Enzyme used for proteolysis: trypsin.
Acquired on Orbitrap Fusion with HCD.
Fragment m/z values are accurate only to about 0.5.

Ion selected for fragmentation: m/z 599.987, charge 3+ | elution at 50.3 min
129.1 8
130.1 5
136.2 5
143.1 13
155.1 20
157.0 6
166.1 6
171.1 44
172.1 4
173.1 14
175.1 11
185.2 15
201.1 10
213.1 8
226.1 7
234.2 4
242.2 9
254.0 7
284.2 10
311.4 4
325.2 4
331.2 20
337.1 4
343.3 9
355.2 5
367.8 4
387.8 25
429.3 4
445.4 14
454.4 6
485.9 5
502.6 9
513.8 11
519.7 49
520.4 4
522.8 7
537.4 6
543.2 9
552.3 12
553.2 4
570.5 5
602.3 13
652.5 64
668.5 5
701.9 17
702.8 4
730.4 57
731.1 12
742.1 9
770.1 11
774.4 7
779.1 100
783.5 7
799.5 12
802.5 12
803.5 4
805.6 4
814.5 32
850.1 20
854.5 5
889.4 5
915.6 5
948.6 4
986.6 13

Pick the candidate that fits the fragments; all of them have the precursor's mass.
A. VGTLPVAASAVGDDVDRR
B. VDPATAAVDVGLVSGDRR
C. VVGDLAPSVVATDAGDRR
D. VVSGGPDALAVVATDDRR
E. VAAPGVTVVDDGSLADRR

E

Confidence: near certain
Ions assigned:
ion	m/z
a2	143.1
y2^2	166.1
b2	171.1
y1	175.1
b3	242.2
y2	331.2
y7^2	387.8
y8^2	445.4
y9^2	502.6
y15^3	519.7
y10-H2O^2 or y16^3	543.2
y10^2	552.3
y11^2	602.3
y12^2	652.5
y13^2	701.9
y14^2	730.4
y15-H2O^2	770.1
y7	774.4
y15^2	779.1
y16^2	814.5
y17^2	850.1
y8	889.4